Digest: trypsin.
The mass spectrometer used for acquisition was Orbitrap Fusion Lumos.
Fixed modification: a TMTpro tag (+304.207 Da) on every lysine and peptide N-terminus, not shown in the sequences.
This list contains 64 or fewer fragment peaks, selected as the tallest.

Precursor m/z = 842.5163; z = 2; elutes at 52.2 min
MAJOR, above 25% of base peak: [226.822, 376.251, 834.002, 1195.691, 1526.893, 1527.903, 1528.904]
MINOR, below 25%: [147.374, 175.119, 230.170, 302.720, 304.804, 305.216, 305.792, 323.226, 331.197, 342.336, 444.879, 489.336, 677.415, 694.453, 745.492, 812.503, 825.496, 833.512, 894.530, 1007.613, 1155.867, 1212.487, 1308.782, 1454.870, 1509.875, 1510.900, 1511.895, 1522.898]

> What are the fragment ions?
* 175.119 = y1
* 305.216 = cleaved tag
* 376.251 = b1
* 489.336 = b2
* 677.415 = b4
* 694.453 = y3
* 833.512 = parent-H2O 2+
* 834.002 = parent-NH3 2+
* 894.530 = y5
* 1007.613 = y6
* 1195.691 = y8
* 1308.782 = y9

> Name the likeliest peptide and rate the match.
AISTIAESKR
Assignment confidence: almost certain, 99%

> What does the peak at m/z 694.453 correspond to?
That peak, m/z 694.453, is y3: the last 3 residues (SKR), charge 1+.

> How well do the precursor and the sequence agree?
The computed m/z is 842.5161; the error is therefore +0.3 ppm.